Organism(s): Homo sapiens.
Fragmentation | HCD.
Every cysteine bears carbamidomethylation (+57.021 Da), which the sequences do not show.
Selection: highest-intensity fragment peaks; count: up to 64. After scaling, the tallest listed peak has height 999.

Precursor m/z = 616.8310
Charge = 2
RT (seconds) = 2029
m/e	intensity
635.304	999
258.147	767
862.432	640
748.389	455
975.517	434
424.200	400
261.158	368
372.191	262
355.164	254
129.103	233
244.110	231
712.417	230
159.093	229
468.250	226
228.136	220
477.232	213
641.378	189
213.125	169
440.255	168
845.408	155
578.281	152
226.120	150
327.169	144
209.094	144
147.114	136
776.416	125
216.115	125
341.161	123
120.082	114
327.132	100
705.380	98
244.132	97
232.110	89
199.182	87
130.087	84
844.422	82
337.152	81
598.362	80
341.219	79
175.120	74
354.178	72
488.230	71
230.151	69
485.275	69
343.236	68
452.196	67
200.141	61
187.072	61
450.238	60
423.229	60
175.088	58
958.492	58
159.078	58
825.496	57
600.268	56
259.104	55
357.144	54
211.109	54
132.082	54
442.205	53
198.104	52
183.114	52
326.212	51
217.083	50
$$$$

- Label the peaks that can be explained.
  y1 at 147.114 | y2 at 261.158 | y4 at 477.232 | y5 at 578.281 | y6 at 635.304 | y7 at 748.389 | y8 at 862.432 | y9 at 975.517 | b3 at 258.147 | b5 at 485.275 | b6 at 598.362 | y1-H2O at 129.103 | y1-NH3 at 130.087 | y2-NH3 at 244.132 | y3-H2O at 372.191 | y8-H2O at 844.422 | y8-NH3 at 845.408 | y9-NH3 at 958.492 | b5-NH3 at 468.250 | a3 at 230.151 | internal GT at 159.078 | internal IN-CO at 200.141 | internal SE at 217.083 | internal IN at 228.136 | internal IIN at 341.219

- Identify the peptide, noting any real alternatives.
  SGIINLGTSENK
Confidence: 0.99
Other possibilities: none

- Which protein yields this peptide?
  1-aminocyclopropane-1-carboxylate synthase-like protein 1 (ACCS, Q96QU6), residues 96 to 107.

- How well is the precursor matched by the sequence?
  That is an error of +5.4 ppm, since the calculated m/z is 616.8277.

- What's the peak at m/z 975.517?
  That's y9 at m/z 975.517, in other words the last 9 residues (INLGTSENK), charge 1+.

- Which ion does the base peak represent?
  The ion y6 accounts for m/z 635.304: the last 6 residues (GTSENK), charge 1+.